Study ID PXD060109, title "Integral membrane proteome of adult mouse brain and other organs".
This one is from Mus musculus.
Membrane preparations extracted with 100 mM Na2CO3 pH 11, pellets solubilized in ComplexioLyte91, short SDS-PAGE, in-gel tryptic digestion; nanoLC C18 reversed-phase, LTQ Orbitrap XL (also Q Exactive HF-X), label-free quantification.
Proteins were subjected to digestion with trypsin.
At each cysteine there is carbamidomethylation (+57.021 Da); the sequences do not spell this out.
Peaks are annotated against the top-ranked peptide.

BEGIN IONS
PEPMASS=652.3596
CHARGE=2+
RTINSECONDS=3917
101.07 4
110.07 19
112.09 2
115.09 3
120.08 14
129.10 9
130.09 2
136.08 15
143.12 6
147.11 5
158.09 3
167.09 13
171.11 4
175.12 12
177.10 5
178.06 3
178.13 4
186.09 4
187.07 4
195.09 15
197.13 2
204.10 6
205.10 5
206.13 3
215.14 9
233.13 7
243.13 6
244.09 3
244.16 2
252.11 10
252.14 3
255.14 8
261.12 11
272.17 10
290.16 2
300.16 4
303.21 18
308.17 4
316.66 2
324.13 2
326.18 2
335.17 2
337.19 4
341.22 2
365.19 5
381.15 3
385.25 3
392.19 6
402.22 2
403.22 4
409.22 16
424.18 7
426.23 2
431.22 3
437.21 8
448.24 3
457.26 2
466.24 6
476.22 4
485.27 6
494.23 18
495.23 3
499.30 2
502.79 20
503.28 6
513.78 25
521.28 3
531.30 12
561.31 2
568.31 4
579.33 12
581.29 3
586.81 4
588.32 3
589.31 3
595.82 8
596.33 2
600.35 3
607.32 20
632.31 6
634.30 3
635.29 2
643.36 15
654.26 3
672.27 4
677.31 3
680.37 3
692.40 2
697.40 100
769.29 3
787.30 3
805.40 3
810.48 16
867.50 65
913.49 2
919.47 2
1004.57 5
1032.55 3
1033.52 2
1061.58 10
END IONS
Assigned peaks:
  175.12 y1 +R
  272.17 y2 +P
  385.25 y3 +L
  499.30 y4 +N
  600.35 y5 +T
  697.40 y6 +P
  810.48 y7 +L
  867.50 y8 +G
  1004.57 y9 +H
  502.79 y9^2
  1061.58 y10 +G
  531.30 y10^2
  595.82 y11^2 +E
  243.13 b2 +LE
  300.16 b3 +G
  437.21 b4 +H
  494.23 b5 +G
  607.32 b6 +L
  919.47 b9 +PTN
  1032.55 b10 +L
  158.09 y1-NH3
  255.14 y2-NH3
  680.37 y6-NH3
  586.81 y11-H2O^2
  476.22 b5-H2O
  589.31 b6-H2O
  215.14 a2
  409.22 a4
  466.24 a5
  579.33 a6
  643.36 parent-H2O^2
  143.12 int(GL-CO)
  167.09 int(GH-CO)
  171.11 int(GL)
  187.07 int(EG)
  195.09 int(GH)
  252.11 int(GHG)
  308.17 int(HGL)
  324.13 int(EGH)
  381.15 int(EGHG)
  426.23 int(LPTN)
  110.07 imm(H)
  112.09 imm(R-NH3)
Call: LEGHGLPTNLPR
Certainty: 0.99
Other contenders: none in contention
Mods: none; Error: +0.2 ppm; Explained intensity: 65%; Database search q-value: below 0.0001; Source protein: EH domain-containing protein 2 (Ehd2, Q8BH64); Location: 517-528